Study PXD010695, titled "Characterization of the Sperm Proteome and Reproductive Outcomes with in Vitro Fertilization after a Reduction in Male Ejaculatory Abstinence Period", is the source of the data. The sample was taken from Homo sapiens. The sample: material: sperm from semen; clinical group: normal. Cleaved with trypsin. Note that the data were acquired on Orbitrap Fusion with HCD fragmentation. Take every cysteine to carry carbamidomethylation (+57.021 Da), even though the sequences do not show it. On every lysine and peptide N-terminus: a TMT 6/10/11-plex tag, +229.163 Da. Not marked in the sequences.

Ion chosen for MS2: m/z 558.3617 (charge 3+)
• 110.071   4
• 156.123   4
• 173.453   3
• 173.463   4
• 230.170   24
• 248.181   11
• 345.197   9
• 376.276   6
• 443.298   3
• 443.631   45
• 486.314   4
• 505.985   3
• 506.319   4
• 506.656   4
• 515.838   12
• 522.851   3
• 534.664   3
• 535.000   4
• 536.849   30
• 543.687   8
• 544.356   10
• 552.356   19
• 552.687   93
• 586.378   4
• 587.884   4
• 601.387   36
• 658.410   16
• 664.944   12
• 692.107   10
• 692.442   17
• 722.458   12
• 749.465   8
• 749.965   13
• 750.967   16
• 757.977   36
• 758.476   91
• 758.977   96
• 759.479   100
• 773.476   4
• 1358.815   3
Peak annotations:
376.28	y1
601.39	y4
486.31	y7++
664.94	y8++
443.63	y8+++
345.20	b1
536.85	b5++
552.36	precursor-H2O+++
552.69	precursor-NH3+++
230.17	tag ion
Matches:
* DKITRPGAK, 0.99
Error: +1.7 ppm
Explained intensity: 35%
Bond coverage: 4 of 8
From protein: DnaJ homolog subfamily B member 11 (DNAJB11, Q9UBS4)
Position in protein: 290-298